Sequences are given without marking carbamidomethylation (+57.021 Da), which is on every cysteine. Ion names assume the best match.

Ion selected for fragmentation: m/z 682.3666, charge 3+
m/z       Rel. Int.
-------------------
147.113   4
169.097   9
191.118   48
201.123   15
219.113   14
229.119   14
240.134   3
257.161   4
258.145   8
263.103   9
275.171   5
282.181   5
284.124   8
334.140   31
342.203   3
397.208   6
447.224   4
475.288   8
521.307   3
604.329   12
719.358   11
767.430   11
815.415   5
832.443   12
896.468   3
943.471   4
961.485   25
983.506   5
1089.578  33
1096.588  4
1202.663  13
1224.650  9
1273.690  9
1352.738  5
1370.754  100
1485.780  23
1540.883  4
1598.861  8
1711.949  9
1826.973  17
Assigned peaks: 147.113 y(1); 169.097 int(PA); 191.118 a(2); 201.123 int(SL); 219.113 b(2); 229.119 int(DL); 257.161 y(2)-H2O; 258.145 y(2)-NH3; 263.103 int(FD); 275.171 y(2); 282.181 int(PAL); 284.124 int(DPA); 334.140 b(3); 342.203 int(DLI); 397.208 int(IDPA); 447.224 b(4); 475.288 y(4); 604.329 y(5); 719.358 y(6); 815.415 y(7)-NH3; 832.443 y(7); 943.471 y(8)-H2O; 961.485 y(8); 1089.578 y(9); 1202.663 y(10); 1273.690 y(11); 1352.738 y(12)-H2O; 1370.754 y(12); 1485.780 y(13); 1598.861 y(14); 1711.949 y(15); 1826.973 y(16)
Call: AFDLIDPALKEIDESLQK 99%
Formula: C92H149N21O31
Intensity explained: 92%
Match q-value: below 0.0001

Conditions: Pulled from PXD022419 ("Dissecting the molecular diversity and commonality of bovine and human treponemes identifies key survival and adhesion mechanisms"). Conditions of this sample: organism: Treponema phagedenis; material: cell pellet. Digest: trypsin. The experiment used Q Exactive as its mass spectrometer.